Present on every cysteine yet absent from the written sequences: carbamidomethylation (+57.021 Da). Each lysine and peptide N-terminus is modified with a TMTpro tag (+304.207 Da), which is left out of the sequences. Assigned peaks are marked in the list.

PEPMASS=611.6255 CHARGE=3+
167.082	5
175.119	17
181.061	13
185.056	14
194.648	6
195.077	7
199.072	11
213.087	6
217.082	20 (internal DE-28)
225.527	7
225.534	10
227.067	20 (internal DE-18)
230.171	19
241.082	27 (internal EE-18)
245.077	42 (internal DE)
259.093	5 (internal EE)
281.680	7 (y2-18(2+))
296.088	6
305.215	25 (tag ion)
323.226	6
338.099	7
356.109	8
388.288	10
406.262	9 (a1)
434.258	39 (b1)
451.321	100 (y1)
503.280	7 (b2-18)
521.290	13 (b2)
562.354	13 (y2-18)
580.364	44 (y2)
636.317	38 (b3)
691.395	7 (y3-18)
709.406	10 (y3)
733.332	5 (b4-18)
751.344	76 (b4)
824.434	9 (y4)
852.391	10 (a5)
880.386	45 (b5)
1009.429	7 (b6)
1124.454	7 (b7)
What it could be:
1. ESDDEEDEEK (99%)
Elemental formula: C62[13C]14H119N13[15N]4O34 | Mass error: +4.9 ppm | Explained intensity: 80% | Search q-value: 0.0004 | Taxon: Rattus norvegicus | Observed mass: 1831.855 Da | Stretches of unproven order: none

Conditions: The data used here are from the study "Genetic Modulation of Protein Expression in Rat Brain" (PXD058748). Taxonomy: Rattus norvegicus. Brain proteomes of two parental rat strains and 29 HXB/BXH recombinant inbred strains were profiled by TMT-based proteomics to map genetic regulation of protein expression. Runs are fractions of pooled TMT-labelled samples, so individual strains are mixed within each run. Experimental condition: material: whole brain. Protease: trypsin. Run on Orbitrap Fusion, fragmented with HCD.